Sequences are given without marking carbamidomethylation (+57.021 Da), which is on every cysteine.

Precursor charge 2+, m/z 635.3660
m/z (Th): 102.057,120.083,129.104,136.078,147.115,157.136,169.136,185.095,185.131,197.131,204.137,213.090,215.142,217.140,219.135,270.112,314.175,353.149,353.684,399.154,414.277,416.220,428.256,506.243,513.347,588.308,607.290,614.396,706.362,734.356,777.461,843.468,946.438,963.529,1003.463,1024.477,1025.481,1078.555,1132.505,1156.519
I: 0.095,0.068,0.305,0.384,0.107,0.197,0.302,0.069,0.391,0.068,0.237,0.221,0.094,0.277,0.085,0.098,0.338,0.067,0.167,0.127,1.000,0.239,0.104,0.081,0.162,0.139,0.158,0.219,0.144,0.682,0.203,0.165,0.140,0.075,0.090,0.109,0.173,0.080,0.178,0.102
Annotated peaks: 185.131 (b2), 314.175 (b3), 416.220 (y4), 157.136 (a2), 843.468 (y8)
Best match: LAEIGEKLPSNV (90%)
Mods: none | Elemental formula: C56H96N14O19 | Calculated monoisotopic mass: 1268.6976 Da | Explained intensity: 17% | Protein: tRNA uridine(34) hydroxylase (trhO, A0A2R8A1M9) | Residues whose order the peaks leave open: L1-A2, G5-L8, P9-V12

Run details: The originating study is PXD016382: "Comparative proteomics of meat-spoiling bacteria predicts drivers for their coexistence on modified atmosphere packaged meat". Enzyme: trypsin. Data were collected with HCD fragmentation on Q Exactive HF-X.